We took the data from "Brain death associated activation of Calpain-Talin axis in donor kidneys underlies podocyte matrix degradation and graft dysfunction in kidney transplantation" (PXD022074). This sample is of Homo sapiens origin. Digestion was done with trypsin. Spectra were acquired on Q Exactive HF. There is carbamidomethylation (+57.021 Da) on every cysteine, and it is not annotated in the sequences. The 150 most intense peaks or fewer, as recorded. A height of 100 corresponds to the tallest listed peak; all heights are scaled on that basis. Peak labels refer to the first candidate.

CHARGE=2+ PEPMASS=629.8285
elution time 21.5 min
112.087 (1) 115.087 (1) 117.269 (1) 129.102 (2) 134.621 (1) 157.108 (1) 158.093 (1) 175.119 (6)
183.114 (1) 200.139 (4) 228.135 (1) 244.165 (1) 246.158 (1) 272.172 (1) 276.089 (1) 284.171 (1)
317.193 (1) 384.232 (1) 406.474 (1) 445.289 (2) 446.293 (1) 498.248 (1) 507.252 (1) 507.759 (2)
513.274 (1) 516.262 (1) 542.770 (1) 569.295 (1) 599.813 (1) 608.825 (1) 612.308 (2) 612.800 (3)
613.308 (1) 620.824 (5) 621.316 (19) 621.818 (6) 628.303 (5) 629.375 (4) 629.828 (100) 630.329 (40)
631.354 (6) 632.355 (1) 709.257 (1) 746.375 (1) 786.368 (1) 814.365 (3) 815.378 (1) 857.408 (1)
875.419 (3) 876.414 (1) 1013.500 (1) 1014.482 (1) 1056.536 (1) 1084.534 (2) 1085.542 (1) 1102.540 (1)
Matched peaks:
| m/z | ion |
|---|---|
| 175.119 | y1 +R |
| 246.158 | y2 +A |
| 317.193 | y3 +A |
| 445.289 | y4 +K |
| 746.375 | y7 +DGE |
| 875.419 | y8 +E |
| 516.262 | y9++ +R |
| 228.135 | b2 +NL |
| 384.232 | b3 +R |
| 513.274 | b4 +E |
| 814.365 | b7 +DGE |
| 1013.500 | b9 +KA |
| 507.252 | b9++ |
| 1084.534 | b10 +A |
| 542.770 | b10++ |
| 157.108 | y1-H2O |
| 158.093 | y1-NH3 |
| 857.408 | y8-H2O |
| 1014.482 | y9-NH3 |
| 498.248 | b9-H2O++ |
| 200.139 | a2 |
| 786.368 | a7 |
| 1056.536 | a10 |
| 620.824 | precursor-H2O++ |
| 621.316 | precursor-NH3++ |
| 629.828 | precursor++ |
| 112.087 | imm. R-NH3 |
| 446.293 | y4 iso1 |
| 621.818 | precursor-NH3++ iso1 |
| 630.329 | precursor++ iso1 |
| 1085.542 | b10 iso1 |
Suggested sequence: NLREDGEKAAR [almost certain]
Modified residues: none | Elemental formula: C50H87N19O19 | Matched intensity: 85% | Bond coverage: 7 of 10 | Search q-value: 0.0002 | Observed mass: 1257.642 Da | Order not fixed by the main ion series: N1-L2, D5-E7